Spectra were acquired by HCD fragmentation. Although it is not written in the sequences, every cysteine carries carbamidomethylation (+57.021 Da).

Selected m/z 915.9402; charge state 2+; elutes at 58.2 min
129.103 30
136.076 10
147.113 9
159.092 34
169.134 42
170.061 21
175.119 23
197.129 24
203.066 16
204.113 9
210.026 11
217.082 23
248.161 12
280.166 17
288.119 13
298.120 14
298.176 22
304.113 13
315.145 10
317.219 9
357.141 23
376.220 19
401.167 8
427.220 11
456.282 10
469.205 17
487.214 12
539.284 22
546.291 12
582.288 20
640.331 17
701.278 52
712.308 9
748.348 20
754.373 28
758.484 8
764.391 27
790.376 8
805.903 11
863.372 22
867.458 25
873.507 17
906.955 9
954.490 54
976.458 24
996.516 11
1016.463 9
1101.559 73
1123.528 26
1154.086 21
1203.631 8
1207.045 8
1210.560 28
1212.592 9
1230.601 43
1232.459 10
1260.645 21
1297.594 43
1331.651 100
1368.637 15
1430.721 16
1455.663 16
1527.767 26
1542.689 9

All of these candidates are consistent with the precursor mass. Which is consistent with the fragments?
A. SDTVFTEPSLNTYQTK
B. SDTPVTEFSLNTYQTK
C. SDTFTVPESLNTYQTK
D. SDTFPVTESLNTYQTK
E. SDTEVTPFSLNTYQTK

B
Matched b and y ions stand at 13 for A, 18 for B, 14 for C, 14 for D and 14 for E.

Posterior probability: 0.99
Matched peaks: 129.103 = y(1)-H2O, 136.076 = immonium Y, 147.113 = y(1), 169.134 = internal PV-CO, 197.129 = internal PV, 203.066 = b(2), 217.082 = internal DT, 248.161 = y(2), 280.166 = internal TPV-H2O, 298.176 = internal TPV, 304.113 = b(3), 376.220 = y(3), 401.167 = b(4), 427.220 = internal PVTE, 539.284 = y(4), 640.331 = y(5), 754.373 = y(6), 764.391 = y(13)^2, 805.903 = y(14)-H2O^2, 867.458 = y(7), 954.490 = y(8), 1101.559 = y(9), 1212.592 = y(10)-H2O, 1230.601 = y(10), 1331.651 = y(11), 1430.721 = y(12), 1455.663 = b(13), 1527.767 = y(13)